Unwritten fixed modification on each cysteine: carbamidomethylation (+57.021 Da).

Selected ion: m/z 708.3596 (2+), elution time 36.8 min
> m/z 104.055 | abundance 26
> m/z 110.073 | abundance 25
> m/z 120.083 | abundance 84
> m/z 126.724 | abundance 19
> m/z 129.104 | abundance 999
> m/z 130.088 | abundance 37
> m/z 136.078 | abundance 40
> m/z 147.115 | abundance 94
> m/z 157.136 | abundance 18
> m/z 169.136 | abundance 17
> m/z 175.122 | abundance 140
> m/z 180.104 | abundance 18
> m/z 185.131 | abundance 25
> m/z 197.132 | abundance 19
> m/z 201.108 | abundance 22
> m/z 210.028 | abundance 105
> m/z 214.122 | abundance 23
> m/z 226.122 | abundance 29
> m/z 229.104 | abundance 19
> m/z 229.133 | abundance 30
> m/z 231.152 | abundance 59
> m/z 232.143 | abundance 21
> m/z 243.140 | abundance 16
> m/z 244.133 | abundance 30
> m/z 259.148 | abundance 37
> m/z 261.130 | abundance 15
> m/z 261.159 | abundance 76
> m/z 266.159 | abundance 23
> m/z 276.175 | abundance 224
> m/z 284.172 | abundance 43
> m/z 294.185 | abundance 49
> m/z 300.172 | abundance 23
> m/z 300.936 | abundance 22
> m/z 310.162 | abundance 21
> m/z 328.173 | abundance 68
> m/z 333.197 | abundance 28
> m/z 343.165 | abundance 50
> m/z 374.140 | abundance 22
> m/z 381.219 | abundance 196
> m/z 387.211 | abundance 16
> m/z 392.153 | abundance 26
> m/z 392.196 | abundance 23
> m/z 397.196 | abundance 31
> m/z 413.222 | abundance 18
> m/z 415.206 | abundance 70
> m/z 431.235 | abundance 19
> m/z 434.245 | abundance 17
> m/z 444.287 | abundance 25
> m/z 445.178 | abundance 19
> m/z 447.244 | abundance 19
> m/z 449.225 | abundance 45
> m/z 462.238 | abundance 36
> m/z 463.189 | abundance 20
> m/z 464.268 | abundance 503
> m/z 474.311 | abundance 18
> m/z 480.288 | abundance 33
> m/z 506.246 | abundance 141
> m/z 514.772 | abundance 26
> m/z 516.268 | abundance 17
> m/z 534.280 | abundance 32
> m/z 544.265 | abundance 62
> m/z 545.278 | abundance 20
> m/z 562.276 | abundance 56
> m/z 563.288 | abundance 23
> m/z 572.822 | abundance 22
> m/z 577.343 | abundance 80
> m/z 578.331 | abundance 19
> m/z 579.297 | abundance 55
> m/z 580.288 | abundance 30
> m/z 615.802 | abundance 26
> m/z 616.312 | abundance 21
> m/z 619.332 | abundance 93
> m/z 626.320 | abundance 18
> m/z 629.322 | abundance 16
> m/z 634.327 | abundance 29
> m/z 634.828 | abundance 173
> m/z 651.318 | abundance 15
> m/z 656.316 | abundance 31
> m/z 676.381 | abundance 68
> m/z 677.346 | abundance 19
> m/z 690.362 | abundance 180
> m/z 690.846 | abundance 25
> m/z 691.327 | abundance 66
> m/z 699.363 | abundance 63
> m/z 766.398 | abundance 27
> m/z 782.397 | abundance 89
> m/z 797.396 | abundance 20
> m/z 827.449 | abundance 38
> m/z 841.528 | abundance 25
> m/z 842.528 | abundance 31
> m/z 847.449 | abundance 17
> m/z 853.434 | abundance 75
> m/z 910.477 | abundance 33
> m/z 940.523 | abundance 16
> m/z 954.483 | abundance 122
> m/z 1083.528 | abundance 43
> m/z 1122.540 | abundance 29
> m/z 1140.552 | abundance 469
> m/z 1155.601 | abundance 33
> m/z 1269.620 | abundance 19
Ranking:
1) FKGETAYLGGMNK (90%)
Modified residues: none
Chemical formula: C63H98N16O19S
Calculated monoisotopic mass: 1414.6915 Da
Error: +9.3 ppm
Share of listed intensity explained: 52%
Cleavages seen: 11 of 12
From protein: 3-hydroxyacyl-[acyl-carrier-protein] dehydratase FabZ (fabZ, A0A2R7ZZH4)
Taxon: Carnobacterium divergens
Precursor neutral mass: 1414.705 Da
Order not shown by the fragments: G10-M11
Peak annotations:
y1	147.12
y2	261.16
y4	449.23
y5	506.25
y6	619.33
y7	782.40
y8	853.43
y9	954.48
y10	1083.53
y11	1140.55
y12(2+)	634.83
b2	276.18
b3	333.20
b4	462.24
b5	563.29
b6	634.33
b7	797.40
b8	910.48
b12	1269.62
y1-18	129.10
y1-17	130.09
y2-17	244.13
y11-18	1122.54
y12-17(2+)	626.32
b2-17	259.15
b5-18	545.28
b6-18	616.31
a4	434.25
p-18(2+)	699.36
imm(M)	104.06
imm(F)	120.08
imm(Y)	136.08

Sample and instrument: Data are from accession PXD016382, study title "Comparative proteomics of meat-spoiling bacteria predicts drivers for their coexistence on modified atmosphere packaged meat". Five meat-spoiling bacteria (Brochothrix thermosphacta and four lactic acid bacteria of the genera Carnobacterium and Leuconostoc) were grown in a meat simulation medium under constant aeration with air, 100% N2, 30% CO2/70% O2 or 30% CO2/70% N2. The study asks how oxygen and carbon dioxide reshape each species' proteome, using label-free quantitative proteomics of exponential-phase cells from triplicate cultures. The sample: material: bacterial cells; medium: meat simulation medium; time: exponential growth phase. Proteolytic enzyme: trypsin. Peptides were fragmented with HCD and the spectra were recorded on Q Exactive HF-X.